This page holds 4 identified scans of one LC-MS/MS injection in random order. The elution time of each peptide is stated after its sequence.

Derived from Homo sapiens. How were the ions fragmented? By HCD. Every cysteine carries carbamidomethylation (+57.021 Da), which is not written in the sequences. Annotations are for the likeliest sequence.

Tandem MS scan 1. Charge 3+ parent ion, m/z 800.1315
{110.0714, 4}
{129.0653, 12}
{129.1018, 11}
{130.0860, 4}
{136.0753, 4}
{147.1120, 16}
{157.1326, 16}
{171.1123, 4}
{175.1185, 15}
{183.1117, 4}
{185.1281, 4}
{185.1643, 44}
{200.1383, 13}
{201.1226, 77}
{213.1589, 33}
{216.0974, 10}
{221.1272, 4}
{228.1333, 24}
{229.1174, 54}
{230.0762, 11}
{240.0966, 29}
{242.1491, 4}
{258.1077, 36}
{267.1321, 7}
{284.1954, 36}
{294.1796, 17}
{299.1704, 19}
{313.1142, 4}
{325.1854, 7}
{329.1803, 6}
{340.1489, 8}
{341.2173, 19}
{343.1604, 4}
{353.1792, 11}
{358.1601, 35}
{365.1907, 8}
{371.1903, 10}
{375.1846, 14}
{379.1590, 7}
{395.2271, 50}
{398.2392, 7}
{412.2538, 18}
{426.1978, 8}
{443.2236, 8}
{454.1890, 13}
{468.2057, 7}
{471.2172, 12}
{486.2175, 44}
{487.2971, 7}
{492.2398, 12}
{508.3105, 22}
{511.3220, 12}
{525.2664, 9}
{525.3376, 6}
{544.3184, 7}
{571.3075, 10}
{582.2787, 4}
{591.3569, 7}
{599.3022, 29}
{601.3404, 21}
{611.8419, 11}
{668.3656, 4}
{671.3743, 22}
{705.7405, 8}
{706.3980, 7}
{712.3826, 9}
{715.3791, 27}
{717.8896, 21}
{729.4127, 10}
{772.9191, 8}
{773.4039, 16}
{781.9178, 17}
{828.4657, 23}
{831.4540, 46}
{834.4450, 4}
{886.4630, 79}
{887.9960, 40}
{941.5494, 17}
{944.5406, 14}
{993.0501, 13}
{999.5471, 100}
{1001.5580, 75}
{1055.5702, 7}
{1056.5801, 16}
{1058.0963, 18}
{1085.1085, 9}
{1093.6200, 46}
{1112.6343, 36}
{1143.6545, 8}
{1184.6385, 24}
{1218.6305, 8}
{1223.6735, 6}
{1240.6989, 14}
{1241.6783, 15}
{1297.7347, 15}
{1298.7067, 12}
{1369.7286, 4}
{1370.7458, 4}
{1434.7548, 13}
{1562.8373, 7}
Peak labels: y1+ +R = 175.1185 | y4+ +PSK = 487.2971 | y5+ +G = 544.3184 | y6+ +G = 601.3404 | y7+ +N = 715.3791 | y8+ +L = 828.4657 | y9+ +I = 941.5494 | y10+ +D = 1056.5801 | y11+ +Q = 1184.6385 | y13++ +HI = 717.8896 | y14+ +Q = 1562.8373 | y14++ = 781.9178 | y15++ +V = 831.4540 | y16++ +I = 887.9960 | y17++ +L = 944.5406 | y18++ +N = 1001.5580 | y19++ +I = 1058.0963 | y19+++ = 705.7405 | y20++ +A = 1093.6200 | y20+++ = 729.4127 | b2+ +LV = 213.1589 | b3+ +A = 284.1954 | b5+ +IN = 511.3220 | b21++ = 1112.6343 | y14-H2O++ = 772.9191 | y14-NH3++ = 773.4039 | y18-NH3++ = 993.0501 | y20-NH3++ = 1085.1085 | a2+ = 185.1643 | internal AIN = 299.1704 | internal INL = 341.2173 | internal VQH = 365.1907 | internal VAIN = 398.2392 | internal AINL = 412.2538 | immonium H = 110.0714
Putative peptide: LVAINLIVQHIQDILNGGPSKR
P(correct): 99%
Elution time: 57.4 minutes

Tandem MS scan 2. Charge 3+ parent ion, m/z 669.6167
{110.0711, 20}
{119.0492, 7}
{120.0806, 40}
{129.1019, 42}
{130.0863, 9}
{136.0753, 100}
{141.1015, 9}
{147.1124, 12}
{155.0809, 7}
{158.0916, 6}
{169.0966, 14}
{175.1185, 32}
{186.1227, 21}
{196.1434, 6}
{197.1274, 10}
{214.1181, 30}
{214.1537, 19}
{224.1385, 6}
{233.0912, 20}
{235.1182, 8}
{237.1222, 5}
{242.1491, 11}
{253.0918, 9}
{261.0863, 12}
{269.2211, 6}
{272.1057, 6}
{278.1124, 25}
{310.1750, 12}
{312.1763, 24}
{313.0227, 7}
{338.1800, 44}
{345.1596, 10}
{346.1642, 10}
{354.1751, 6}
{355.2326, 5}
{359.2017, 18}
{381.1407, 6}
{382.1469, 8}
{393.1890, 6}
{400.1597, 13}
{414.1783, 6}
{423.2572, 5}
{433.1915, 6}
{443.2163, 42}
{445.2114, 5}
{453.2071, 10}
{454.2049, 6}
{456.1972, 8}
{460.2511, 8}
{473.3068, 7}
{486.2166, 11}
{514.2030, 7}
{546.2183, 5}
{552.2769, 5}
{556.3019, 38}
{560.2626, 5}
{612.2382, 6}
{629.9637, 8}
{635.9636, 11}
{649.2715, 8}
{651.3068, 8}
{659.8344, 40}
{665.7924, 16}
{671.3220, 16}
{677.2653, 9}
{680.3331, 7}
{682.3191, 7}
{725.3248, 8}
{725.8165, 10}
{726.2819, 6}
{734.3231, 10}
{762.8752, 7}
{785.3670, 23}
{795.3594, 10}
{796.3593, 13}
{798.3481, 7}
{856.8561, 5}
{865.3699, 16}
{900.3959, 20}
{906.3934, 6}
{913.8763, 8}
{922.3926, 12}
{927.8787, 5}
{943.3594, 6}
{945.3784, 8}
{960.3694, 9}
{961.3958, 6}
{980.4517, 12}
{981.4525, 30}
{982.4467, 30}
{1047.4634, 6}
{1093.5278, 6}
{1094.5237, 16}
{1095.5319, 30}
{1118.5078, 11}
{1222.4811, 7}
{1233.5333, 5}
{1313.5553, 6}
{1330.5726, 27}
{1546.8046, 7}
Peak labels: y1+ +R = 175.1185 | y2+ +H = 312.1763 | y3+ +M = 443.2163 | y4+ +L = 556.3019 | y5+ +D = 671.3220 | y6+ +N = 785.3670 | y6++ = 393.1890 | y7+ +D = 900.3959 | y8+ +F = 1047.4634 | y9+ +A = 1118.5078 | y10+ +D = 1233.5333 | y11+ +P = 1330.5726 | y11++ = 665.7924 | y12++ +H = 734.3231 | y14++ +FD = 865.3699 | y15++ +N = 922.3926 | b2+ +YN = 278.1124 | b5+ +FDH = 677.2653 | b10+ = 1222.4811 | b12++ +ND = 726.2819 | y1-NH3+ = 158.0916 | y11-NH3+ = 1313.5553 | y12-H2O++ = 725.3248 | y12-NH3++ = 725.8165 | y14-NH3++ = 856.8561 | y15-NH3++ = 913.8763 | b2-NH3+ = 261.0863 | b8-NH3+ = 943.3594 | a5+ = 649.2715 | internal HP = 235.1182 | internal DH = 253.0918 | internal FDH = 400.1597 | internal NFDH = 514.2030 | internal PDAFD = 546.2183 | immonium H = 110.0711 | immonium F = 120.0806 | immonium Y = 136.0753
Putative peptide: YNFDHPDAFDNDLMHR
P(correct): 99%
Elution time: 39.3 minutes

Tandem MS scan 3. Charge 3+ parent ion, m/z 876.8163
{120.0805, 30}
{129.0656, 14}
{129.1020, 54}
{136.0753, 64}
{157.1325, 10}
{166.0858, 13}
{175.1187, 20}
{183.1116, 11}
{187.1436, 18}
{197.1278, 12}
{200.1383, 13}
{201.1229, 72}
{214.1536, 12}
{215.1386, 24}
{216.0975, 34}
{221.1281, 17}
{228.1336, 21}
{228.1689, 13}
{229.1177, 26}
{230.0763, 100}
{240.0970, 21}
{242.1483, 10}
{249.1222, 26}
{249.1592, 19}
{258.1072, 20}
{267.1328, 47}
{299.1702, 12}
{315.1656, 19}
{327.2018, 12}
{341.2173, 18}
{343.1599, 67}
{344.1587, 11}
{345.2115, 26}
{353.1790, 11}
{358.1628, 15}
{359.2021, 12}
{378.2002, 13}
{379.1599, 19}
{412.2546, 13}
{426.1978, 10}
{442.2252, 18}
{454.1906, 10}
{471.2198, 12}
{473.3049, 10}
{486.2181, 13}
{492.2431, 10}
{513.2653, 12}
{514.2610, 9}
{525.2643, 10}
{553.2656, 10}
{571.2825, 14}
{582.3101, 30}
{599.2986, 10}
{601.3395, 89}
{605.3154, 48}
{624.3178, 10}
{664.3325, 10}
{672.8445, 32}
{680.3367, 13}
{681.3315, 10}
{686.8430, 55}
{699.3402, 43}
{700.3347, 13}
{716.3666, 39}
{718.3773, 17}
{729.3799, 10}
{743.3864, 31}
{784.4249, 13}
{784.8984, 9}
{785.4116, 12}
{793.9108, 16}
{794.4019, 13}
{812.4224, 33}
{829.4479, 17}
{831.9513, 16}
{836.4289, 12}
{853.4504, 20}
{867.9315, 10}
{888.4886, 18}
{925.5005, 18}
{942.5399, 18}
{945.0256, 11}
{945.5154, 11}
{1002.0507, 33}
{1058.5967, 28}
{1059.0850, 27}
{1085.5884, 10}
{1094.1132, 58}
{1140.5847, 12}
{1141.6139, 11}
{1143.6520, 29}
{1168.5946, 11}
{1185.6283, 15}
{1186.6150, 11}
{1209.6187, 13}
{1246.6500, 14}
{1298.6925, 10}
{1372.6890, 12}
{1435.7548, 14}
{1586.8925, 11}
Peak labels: y1+ +R = 175.1187 | y6+ = 601.3395 | y7+ +N[Deamidated] = 716.3666 | y8+ +L = 829.4479 | y9+ +I = 942.5399 | y11+ +QD = 1185.6283 | y12+ +I = 1298.6925 | y13+ +H = 1435.7548 | y13++ = 718.3773 | y15++ +VQ = 831.9513 | y16++ +I = 888.4886 | y17++ +L = 945.0256 | y18++ +N = 1002.0507 | y19++ +I = 1058.5967 | y20++ +A = 1094.1132 | y21++ +V = 1143.6520 | b2+ +DN = 230.0763 | b3+ +L = 343.1599 | b4+ +V = 442.2252 | b5+ +A = 513.2653 | y7-NH3+ = 699.3402 | y8-NH3+ = 812.4224 | y9-NH3+ = 925.5005 | y11-NH3+ = 1168.5946 | y20-NH3++ = 1085.5884 | a3+ = 315.1656 | internal AIN = 299.1702 | internal NLV = 327.2018 | internal INL = 341.2173 | internal AINL = 412.2546
Putative peptide: DNLVAINLIVQHIQDILN[Deamidated]GGPSKR
P(correct): 99%
Elution time: 57.3 minutes

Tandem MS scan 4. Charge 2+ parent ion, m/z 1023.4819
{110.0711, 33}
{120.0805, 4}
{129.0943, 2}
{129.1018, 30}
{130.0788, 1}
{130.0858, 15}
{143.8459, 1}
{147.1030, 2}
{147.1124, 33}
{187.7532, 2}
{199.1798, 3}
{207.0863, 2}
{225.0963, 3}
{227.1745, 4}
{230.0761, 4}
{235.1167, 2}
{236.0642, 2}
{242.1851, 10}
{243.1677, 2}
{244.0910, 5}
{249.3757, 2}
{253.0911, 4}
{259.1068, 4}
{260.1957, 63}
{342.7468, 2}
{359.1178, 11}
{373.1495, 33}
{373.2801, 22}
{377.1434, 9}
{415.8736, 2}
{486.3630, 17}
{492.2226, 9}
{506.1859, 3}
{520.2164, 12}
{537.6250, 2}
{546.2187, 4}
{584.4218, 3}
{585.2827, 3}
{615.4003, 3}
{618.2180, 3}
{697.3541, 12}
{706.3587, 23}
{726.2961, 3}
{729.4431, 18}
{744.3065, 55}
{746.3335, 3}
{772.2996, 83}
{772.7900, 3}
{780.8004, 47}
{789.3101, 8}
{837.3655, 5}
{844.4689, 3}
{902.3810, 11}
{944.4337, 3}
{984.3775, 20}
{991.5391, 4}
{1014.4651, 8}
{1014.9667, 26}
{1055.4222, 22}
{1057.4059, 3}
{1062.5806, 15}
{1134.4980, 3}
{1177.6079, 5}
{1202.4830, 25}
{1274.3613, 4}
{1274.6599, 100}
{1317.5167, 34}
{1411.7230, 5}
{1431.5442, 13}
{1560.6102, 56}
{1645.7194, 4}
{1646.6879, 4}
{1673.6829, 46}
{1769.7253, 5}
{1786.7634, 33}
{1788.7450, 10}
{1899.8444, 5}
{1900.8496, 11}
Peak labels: y1+ +K = 147.1124 | y2+ +L = 260.1957 | y3+ +I = 373.2801 | y4+ +L = 486.3630 | y5+ +E = 615.4003 | y6+ +N = 729.4431 | y7+ +D = 844.4689 | y8+ +F = 991.5391 | y9+ +A = 1062.5806 | y10+ +D = 1177.6079 | y11+ +P = 1274.6599 | y12+ +H = 1411.7230 | y12++ = 706.3587 | b2+ +[Gln->pyro-Glu]-QF = 259.1068 | b3+ +N = 373.1495 | b4+ +F = 520.2164 | b6+ +DH = 772.2996 | b8+ +PD = 984.3775 | b9+ +A = 1055.4222 | b10+ +F = 1202.4830 | b11+ +D = 1317.5167 | b12+ +N = 1431.5442 | b13+ +E = 1560.6102 | b13++ = 780.8004 | b14+ +L = 1673.6829 | b15+ +I = 1786.7634 | b16+ +L = 1899.8444 | y1-H2O+ = 129.1018 | y1-NH3+ = 130.0858 | y2-H2O+ = 242.1851 | y2-NH3+ = 243.1677 | y12-H2O++ = 697.3541 | b5-NH3+ = 618.2180 | b15-NH3+ = 1769.7253 | a4+ = 492.2226 | a6+ = 744.3065 | prec-H2O++ = 1014.4651 | prec-NH3++ = 1014.9667 | internal LI-CO = 199.1798 | internal DH-CO = 225.0963 | internal LI = 227.1745 | internal DN = 230.0761 | internal HP = 235.1167 | internal NE = 244.0910 | internal DH = 253.0911 | internal DNE = 359.1178 | internal NFD = 377.1434 | internal FDNE = 506.1859 | internal PDAFD = 546.2187 | immonium H = 110.0711 | immonium F = 120.0805 | b16+ iso1 = 1900.8496
Putative peptide: [Gln->pyro-Glu]-QFNFDHPDAFDNELILK
P(correct): 99%
Elution time: 53.0 minutes